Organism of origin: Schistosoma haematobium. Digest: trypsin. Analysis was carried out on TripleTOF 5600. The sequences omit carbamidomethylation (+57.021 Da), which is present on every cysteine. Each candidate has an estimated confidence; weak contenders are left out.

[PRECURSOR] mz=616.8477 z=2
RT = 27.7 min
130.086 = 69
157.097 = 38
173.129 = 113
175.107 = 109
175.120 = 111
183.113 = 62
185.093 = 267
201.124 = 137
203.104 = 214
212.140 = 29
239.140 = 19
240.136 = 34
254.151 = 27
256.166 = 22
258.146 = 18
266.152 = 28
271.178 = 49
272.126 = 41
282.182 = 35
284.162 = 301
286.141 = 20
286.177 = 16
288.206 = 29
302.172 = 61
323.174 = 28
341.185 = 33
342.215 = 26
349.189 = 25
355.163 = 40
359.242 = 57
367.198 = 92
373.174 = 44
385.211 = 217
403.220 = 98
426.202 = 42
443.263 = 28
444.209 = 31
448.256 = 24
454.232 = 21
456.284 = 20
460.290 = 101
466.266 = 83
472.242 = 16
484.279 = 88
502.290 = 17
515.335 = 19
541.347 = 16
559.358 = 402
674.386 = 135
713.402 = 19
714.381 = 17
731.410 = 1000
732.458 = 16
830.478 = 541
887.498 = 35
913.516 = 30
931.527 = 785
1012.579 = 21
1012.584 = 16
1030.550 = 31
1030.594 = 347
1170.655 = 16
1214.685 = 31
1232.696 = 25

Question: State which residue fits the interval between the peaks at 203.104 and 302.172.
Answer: Gap of 99.068 observed, consistent with residue mass 99.068 for valine (V).

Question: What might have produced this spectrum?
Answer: TTVTVGDVTAIR [almost certain]

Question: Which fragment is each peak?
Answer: VG internal = 157.097 | TV-CO internal = 173.129 | a2 = 175.107 | y1 = 175.120 | TV-H2O internal = 183.113 | b2-H2O = 185.093 | TV internal = 201.124 | b2 = 203.104 | TVG-H2O internal = 240.136 | TVG internal = 258.146 | y2-NH3 = 271.178 | VGD internal = 272.126 | b3-H2O = 284.162 | TAI internal = 286.177 | y2 = 288.206 | b3 = 302.172 | y3-NH3 = 342.215 | y3 = 359.242 | TVGD internal = 373.174 | b4-H2O = 385.211 | b4 = 403.220 | y4-NH3 = 443.263 | y4 = 460.290 | y9++ = 466.266 | b5-H2O = 484.279 | b5 = 502.290 | y5-H2O = 541.347 | y5 = 559.358 | y6 = 674.386 | y7-H2O = 713.402 | y7-NH3 = 714.381 | y7 = 731.410 | y8 = 830.478 | y9-H2O = 913.516 | y9 = 931.527 | y10-H2O = 1012.579 | y10 = 1030.594 | prec = 1232.696

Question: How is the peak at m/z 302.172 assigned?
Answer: Peak at m/z 302.172, assigned b3: the first 3 residues (TTV), charge 1+.

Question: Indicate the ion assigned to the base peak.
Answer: The ion at m/z 731.410 is y7, corresponding to the last 7 residues (GDVTAIR), charge 1+.